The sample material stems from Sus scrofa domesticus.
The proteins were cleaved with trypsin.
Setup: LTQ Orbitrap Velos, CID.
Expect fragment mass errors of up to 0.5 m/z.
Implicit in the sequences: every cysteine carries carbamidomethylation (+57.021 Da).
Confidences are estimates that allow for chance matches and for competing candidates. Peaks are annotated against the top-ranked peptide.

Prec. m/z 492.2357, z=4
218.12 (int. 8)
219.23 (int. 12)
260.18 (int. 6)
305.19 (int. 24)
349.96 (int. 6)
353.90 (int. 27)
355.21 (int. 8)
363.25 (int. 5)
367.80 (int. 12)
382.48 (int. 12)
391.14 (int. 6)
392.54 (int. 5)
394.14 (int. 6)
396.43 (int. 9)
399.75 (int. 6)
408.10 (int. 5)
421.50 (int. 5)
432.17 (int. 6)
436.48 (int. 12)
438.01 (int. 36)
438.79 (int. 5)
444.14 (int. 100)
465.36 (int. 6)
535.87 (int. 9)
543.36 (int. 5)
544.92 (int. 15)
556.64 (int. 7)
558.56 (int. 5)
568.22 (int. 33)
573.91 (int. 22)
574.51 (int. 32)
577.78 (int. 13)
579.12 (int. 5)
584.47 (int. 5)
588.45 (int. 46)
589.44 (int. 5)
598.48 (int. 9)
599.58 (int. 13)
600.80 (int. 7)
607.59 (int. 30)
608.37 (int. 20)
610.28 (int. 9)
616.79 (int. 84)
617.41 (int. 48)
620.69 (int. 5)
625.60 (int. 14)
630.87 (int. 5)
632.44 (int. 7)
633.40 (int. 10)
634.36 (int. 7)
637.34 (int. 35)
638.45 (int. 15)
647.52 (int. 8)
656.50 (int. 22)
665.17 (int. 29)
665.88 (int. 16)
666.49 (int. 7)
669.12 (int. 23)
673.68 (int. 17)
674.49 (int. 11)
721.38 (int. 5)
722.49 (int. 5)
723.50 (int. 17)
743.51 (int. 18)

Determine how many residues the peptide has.
17 amino acid residues.

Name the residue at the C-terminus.
That is lysine (K).

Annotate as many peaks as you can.
218.12 y2
444.14 y4
544.92 y9^2+
588.45 y10^2+
616.79 y11^2+
665.17 y12^2+
637.34 b5
367.80 b6^2+
396.43 b7^2+
219.23 a2
638.45 b5 isotope

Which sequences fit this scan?
1. FVKDFPGSESYHQPEAK (confidence 90%)